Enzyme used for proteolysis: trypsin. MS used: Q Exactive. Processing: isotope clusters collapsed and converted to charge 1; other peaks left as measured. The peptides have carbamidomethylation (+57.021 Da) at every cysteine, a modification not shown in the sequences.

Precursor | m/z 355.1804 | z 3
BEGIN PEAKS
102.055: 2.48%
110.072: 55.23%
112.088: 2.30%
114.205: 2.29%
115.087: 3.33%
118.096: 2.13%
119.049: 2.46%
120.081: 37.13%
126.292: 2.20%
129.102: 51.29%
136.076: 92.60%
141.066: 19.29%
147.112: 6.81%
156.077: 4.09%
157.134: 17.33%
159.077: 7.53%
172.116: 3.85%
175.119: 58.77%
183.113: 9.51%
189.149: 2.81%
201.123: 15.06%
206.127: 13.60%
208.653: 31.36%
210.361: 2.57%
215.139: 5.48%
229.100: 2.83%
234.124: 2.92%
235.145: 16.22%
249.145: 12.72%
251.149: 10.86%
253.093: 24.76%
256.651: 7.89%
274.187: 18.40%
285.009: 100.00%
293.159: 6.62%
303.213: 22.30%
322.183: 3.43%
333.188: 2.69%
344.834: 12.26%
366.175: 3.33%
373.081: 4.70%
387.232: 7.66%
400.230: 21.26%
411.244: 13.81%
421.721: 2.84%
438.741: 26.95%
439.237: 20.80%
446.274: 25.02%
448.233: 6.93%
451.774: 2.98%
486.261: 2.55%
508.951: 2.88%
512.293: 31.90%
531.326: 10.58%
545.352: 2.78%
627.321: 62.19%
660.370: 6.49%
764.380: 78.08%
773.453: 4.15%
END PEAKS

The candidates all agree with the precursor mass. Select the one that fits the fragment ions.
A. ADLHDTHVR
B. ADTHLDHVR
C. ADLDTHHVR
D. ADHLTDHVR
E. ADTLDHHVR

Answer: A

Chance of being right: 0.99
Peaks accounted for: 764.380 y6; 627.321 y5; 175.119 y1; 110.072 imm. H; 512.293 y4; 439.237 y7^2; 274.187 y2; 411.244 y3; 206.127 y3^2; 256.651 y4^2; 159.077 a2; 293.159 y7^3; 366.175 DLH internal; 112.088 imm. R-NH3